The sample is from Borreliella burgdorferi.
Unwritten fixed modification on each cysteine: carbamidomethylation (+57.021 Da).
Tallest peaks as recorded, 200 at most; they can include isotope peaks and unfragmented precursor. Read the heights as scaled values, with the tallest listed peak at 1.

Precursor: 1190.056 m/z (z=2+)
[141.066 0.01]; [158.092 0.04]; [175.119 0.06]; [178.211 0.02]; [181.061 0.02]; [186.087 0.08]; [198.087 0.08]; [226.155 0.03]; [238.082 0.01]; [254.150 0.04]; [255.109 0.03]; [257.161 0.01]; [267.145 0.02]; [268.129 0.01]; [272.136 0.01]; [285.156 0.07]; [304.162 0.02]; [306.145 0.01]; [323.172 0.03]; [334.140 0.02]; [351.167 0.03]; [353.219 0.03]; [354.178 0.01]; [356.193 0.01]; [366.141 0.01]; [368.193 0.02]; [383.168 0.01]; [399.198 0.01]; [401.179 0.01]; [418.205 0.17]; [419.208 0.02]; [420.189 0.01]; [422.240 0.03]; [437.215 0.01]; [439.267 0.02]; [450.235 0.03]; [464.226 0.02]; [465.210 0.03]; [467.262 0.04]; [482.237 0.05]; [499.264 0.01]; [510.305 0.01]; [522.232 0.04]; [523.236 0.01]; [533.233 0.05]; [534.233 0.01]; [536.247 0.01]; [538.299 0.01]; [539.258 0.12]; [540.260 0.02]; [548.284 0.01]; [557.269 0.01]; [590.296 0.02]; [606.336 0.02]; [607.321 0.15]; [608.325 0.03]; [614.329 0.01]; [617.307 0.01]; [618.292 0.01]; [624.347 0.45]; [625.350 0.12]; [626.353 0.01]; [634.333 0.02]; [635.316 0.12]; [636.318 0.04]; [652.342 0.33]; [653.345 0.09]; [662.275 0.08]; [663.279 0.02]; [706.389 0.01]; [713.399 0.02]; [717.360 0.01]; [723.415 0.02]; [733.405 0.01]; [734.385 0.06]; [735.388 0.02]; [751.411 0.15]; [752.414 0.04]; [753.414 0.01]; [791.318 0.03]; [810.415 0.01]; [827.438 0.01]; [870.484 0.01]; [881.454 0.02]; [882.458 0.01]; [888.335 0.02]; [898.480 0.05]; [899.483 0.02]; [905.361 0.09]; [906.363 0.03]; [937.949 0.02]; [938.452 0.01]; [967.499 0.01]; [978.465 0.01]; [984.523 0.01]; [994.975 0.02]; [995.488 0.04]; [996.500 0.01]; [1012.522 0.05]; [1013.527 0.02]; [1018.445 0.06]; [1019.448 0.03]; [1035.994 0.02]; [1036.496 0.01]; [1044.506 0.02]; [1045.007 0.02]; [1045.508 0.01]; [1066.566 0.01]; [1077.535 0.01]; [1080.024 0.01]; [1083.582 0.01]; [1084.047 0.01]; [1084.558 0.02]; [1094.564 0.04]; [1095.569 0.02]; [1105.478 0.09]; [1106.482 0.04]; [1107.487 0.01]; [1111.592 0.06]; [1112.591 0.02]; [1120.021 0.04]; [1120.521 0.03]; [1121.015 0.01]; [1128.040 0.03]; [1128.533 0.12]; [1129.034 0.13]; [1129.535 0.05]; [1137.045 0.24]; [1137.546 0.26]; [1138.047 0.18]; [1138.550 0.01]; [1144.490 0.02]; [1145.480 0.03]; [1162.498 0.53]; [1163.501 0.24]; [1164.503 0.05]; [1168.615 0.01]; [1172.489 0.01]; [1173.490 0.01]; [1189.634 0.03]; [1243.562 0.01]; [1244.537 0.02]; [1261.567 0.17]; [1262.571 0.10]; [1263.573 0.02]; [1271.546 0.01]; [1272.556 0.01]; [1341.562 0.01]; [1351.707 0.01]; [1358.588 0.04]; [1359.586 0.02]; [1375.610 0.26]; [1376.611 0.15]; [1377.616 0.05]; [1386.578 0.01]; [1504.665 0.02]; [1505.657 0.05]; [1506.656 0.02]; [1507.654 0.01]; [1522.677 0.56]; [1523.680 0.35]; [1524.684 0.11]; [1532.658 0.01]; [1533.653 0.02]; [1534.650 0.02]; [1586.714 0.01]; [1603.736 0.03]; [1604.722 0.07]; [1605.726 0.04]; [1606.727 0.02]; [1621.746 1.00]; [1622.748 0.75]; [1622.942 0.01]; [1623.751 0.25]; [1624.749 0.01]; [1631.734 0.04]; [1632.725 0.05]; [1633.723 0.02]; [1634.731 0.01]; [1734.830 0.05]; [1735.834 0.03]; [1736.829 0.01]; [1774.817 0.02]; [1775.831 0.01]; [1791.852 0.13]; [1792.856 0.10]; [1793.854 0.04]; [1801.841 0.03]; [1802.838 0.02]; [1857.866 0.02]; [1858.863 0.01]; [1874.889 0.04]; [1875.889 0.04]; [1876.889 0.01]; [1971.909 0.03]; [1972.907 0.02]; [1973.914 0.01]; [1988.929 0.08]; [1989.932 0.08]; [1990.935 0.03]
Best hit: [Acetyl]-NAVNM[Oxidation]GIVFNVGSLNEEDNER
Match confidence: 0.90
Elemental formula: C98H155N29O38S
Calculated monoisotopic mass: 2378.0809 Da
Intensity explained: 57%
Backbone bonds with an ion: 16 of 20
Neutral mass: 2378.097 Da
Order not fixed by the main ion series: N1-M5
Explained peaks: y1+ at 175.12 | y2+ at 304.16 | y3+ at 418.21 | y4+ at 533.23 | y5+ at 662.28 | y6+ at 791.32 | y7+ at 905.36 | y8+ at 1018.45 | y9+ at 1105.48 | y10+ at 1162.50 | y11+ at 1261.57 | y12+ at 1375.61 | y13+ at 1522.68 | y14+ at 1621.75 | y15+ at 1734.83 | y16+ at 1791.85 | y1-NH3+ at 158.09 | y3-NH3+ at 401.18 | y7-NH3+ at 888.34 | y10-H2O+ at 1144.49 | y10-NH3+ at 1145.48 | y11-H2O+ at 1243.56 | y11-NH3+ at 1244.54 | y12-NH3+ at 1358.59 | y13-H2O+ at 1504.67 | y13-NH3+ at 1505.66 | y14-H2O+ at 1603.74 | y14-NH3+ at 1604.72 | y16-NH3+ at 1774.82 | y17-CH4SO+ at 1874.89 | y18-CH4SO+ at 1988.93 | AVN internal at 285.16 | y3+ isotope at 419.21 | y4+ isotope at 534.23 | y5+ isotope at 663.28 | y7+ isotope at 906.36 | y8+ isotope at 1019.45 | y9+ isotope at 1106.48 | y9+ 2nd isotope at 1107.49 | y10+ isotope at 1163.50 | y10+ 2nd isotope at 1164.50 | y11+ isotope at 1262.57 | y11+ 2nd isotope at 1263.57 | y12-NH3+ isotope at 1359.59 | y12+ isotope at 1376.61 | y12+ 2nd isotope at 1377.62 | y13-NH3+ isotope at 1506.66 | y13-NH3+ 2nd isotope at 1507.65 | y13+ isotope at 1523.68 | y13+ 2nd isotope at 1524.68 | y14-NH3+ isotope at 1605.73 | y14-NH3+ 2nd isotope at 1606.73 | y14+ isotope at 1622.75 | y14+ 2nd isotope at 1623.75 | y14+ 3rd isotope at 1624.75 | y15+ isotope at 1735.83 | y15+ 2nd isotope at 1736.83 | y16-NH3+ isotope at 1775.83 | y16+ isotope at 1792.86 | y16+ 2nd isotope at 1793.85 | y17-CH4SO+ isotope at 1875.89 | y17-CH4SO+ 2nd isotope at 1876.89 | y18-CH4SO+ isotope at 1989.93 | y18-CH4SO+ 2nd isotope at 1990.94